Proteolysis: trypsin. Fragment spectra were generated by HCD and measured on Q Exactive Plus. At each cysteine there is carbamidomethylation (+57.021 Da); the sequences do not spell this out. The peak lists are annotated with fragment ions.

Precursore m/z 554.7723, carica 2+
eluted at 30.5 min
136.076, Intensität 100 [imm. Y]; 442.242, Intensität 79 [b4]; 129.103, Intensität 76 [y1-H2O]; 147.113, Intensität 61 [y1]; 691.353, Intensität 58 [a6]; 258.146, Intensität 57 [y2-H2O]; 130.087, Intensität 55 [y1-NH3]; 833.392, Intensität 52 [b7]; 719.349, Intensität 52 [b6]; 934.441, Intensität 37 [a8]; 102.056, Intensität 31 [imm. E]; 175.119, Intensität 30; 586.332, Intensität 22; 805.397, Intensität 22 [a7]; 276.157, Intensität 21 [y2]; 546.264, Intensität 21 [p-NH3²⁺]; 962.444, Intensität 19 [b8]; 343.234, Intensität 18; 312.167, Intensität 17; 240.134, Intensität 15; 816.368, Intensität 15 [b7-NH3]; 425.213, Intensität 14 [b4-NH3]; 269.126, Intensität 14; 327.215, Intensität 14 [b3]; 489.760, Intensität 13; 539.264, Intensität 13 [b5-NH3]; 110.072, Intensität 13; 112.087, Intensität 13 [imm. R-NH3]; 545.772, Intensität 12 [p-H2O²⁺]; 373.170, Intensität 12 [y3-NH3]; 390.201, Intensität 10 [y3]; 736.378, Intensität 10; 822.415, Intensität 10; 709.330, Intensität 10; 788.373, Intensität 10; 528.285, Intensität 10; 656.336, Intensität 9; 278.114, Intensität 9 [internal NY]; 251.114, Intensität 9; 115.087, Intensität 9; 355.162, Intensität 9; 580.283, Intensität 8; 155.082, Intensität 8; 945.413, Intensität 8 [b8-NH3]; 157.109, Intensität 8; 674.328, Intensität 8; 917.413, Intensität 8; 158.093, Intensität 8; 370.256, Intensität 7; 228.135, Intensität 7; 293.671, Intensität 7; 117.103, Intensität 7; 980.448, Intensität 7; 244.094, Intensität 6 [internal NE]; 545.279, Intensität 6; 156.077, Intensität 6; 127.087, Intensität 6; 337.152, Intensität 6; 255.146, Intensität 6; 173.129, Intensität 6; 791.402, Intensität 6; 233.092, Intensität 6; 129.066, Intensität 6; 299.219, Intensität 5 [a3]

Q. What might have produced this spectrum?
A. RGLDNYNEK
Probability correct: 99%
Apparently also in the isolation window: ERIEQYNR (2+), giving y1 175.119, y4 580.283, b5 656.336, y5 709.330, y6 822.415